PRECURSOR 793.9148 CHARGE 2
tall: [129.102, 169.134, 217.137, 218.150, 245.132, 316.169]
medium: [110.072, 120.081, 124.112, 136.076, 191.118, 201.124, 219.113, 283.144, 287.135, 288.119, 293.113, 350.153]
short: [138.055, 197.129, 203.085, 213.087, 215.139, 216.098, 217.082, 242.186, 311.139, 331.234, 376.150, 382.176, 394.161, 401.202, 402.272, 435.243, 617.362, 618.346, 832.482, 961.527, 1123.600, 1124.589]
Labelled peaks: 217.137 is a2, 245.132 is b2, 316.169 is b3, 218.150 is y2, 120.081 is immonium F, 136.076 is immonium Y, 191.118 is int AF-CO, 288.119 is int SQ(deam)A, 201.124 is y2-NH3, 350.153 is int MAF, 219.113 is int AF, 283.144 is int FY-CO, 293.113 is int YE, 382.176 is int AFY, 402.272 is y4, 376.150 is int YET-H2O, 215.139 is int TI, 1124.589 is y10, 618.346 is y6, 203.085 is int MA, 311.139 is int FY, 961.527 is y9, 217.082 is int SQ(deam), 394.161 is int YET, 401.202 is int ISQ(deam)A, 331.234 is y3, 197.129 is int TI-H2O, 832.482 is y8, 242.186 is int IK
Rank 1: LMAFYETISQ(deam)AIKA (95%)
Mods: deamidation on Q10
Elemental formula: C73H115N15O22S
Monoisotopic mass: 1585.8062 Da
Intensity explained: 71%

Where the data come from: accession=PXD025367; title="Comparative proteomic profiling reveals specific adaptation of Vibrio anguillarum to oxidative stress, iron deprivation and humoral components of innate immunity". The sample: organism: Vibrio anguillarum. Protein cleavage by trypsin. The mass spectrometer used was Q Exactive, with HCD as the fragmentation method.